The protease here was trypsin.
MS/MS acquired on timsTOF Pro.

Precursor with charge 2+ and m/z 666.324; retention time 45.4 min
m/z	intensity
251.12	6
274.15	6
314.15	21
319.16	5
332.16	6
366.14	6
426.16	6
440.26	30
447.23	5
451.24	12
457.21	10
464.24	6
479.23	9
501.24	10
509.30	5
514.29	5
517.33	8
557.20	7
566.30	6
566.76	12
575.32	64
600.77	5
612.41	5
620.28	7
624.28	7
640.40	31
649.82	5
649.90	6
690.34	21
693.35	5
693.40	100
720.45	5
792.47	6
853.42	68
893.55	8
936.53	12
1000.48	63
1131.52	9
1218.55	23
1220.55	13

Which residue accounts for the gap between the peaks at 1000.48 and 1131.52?
It works out to 131.04, which fits methionine (M) (residue mass 131.04).

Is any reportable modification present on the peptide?
Nope.

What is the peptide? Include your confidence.
ISMFYDPMISK
Match confidence: 0.99

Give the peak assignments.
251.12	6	unknown
274.15	6	unknown
314.15	21	b3-H2O
319.16	5	unknown
332.16	6	b3
366.14	6	unknown
426.16	6	internal FYD
440.26	30	unknown
447.23	5	unknown
451.24	12	unknown
457.21	10	internal DPMI
464.24	6	unknown
479.23	9	b4
501.24	10	unknown
509.30	5	unknown
514.29	5	unknown
517.33	8	unknown
557.20	7	internal MFYD
566.30	6	unknown
566.76	12	unknown
575.32	64	y5
600.77	5	y10-H2O 2+
612.41	5	unknown
620.28	7	unknown
624.28	7	b5-H2O
640.40	31	unknown
649.82	5	unknown
649.90	6	unknown
690.34	21	y6
693.35	5	unknown
693.40	100	unknown
720.45	5	unknown
792.47	6	unknown
853.42	68	y7
893.55	8	unknown
936.53	12	unknown
1000.48	63	y8
1131.52	9	y9
1218.55	23	y10
1220.55	13	unknown

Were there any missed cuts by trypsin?
Zero.

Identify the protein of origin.
propionyl-CoA carboxylase (CCNA_02261, A0A0H3CA85), residues 387 to 397.

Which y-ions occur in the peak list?
y5, y6, y7, y8, y9 and y10.